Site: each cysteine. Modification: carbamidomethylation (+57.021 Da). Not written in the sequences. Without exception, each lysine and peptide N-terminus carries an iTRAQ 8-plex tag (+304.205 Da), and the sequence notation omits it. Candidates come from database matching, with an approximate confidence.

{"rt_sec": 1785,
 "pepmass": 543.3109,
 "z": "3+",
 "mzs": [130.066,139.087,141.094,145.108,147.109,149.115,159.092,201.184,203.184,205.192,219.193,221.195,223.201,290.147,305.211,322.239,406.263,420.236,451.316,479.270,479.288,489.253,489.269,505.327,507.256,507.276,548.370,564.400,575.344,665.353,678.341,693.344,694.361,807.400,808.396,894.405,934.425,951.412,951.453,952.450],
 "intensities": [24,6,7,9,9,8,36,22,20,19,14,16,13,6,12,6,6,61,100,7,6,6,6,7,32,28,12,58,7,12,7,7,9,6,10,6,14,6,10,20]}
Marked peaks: 451.32 (y1 +K), 564.40 (y2 +I), 420.24 (b1 +D), 507.28 (b2 +S), 693.34 (b3 +W), 807.40 (b4 +N), 951.45 (b6 +SG), 489.27 (b2-H2O), 934.43 (b6-NH3), 479.27 (a2), 665.35 (a3), 159.09 (immonium W), 305.21 (cleaved tag)
Assignment: DSWNSGIIK [99%]
Elemental formula: C59[13C]14H118N18[15N]2O21 | Explained intensity: 53% | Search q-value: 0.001 | Precursor neutral mass: 1626.911 Da | Stretches of unproven order: S5-G6

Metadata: The biological source of the sample is Felis catus. Sample details: time: 7 days post-infection. Proteolysis: trypsin. MS/MS acquired on TripleTOF 5600.